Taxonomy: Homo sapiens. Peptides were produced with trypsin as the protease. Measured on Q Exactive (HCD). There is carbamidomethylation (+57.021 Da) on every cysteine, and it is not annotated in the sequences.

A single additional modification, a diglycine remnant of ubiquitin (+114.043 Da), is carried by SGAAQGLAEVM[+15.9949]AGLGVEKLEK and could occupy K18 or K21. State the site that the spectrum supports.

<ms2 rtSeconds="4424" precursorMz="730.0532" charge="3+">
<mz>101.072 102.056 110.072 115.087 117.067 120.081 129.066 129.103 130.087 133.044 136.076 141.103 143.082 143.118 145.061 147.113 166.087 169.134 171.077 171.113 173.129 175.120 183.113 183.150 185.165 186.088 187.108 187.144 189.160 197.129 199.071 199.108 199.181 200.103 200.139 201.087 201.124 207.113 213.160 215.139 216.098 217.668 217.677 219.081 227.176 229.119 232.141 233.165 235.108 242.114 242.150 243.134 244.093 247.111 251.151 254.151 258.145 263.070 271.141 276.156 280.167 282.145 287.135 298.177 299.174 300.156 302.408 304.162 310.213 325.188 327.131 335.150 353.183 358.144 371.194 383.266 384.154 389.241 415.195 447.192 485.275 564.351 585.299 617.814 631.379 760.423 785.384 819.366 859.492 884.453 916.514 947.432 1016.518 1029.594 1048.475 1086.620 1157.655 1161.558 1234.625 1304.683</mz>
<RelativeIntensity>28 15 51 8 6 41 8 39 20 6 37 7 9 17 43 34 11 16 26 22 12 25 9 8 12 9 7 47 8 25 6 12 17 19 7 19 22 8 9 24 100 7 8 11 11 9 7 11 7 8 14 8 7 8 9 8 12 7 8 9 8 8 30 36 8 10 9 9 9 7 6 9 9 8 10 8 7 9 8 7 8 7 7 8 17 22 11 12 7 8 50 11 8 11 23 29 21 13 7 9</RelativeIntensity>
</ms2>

y1 at 147.113, y2 at 276.156 and y3 at 389.241 will fit K18 but will not fit K21. With the modification at K18, the peptide reads SGAAQGLAEVM[+15.9949]AGLGVEK[+114.0429]LEK.

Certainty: probable
Interpreted peaks:
  216.098 b3
  916.514 y7
  145.061 b2
  129.103 y1-H2O
  147.113 y1
  287.135 b4
  1086.620 y9
  101.072 imm Q
  760.423 y5
  1157.655 y10
  130.087 y1-NH3
  200.103 int GAA
  631.379 y4
  102.056 imm E
  242.150 int GLA
  258.145 y2-H2O
  785.384 b9
  1029.594 y8
  371.194 int GLAE
  300.156 int AEV
  389.241 y3
  1304.683 y11
  276.156 y2
  271.141 int AAQ
  415.195 b5
  884.453 b10
  282.145 int AEV-H2O
  485.275 int EK[+114.0429]L
  299.174 int QGL
  447.192 int AEVM[+15.9949]
  585.299 b7
  859.492 y6
  117.067 a2